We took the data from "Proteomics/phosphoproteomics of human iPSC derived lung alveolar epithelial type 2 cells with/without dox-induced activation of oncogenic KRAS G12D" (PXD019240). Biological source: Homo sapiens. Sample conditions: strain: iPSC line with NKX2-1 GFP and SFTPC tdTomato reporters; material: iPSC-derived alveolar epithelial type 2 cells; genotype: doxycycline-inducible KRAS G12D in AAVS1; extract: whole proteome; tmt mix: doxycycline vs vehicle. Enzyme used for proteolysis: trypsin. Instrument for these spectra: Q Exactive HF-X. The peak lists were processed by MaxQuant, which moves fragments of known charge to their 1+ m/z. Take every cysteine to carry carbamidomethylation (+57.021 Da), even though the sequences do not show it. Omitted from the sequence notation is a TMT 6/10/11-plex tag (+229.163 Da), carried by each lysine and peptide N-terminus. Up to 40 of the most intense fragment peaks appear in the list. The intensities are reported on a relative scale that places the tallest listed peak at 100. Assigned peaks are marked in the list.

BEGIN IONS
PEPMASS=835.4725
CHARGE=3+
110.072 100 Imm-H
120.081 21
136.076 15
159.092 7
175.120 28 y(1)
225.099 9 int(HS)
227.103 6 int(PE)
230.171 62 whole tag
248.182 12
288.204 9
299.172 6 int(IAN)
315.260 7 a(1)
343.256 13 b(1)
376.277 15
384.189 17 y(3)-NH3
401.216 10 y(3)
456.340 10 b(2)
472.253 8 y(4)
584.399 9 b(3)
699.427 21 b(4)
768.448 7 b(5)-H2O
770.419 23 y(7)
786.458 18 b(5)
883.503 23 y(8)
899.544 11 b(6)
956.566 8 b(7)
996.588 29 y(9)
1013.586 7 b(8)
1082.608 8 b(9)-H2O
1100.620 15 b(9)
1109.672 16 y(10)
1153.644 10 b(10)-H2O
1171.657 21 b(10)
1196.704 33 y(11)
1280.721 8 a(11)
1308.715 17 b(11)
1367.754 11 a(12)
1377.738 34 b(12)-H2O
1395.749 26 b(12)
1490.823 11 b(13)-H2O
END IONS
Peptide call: LLQDSLGGSAHSILIANIAPER - confident
Formula: C107[13C]4H187N30[15N]O34
Theoretical neutral mass: 2503.3961 Da
Mass error: -0.2 ppm
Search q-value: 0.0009
Protein: Kinesin-like protein KIF22 (KIF22, Q14807)
Species: Homo sapiens
Neutral mass: 2503.396 Da
Order not shown by the fragments: A16-I18, P20-E21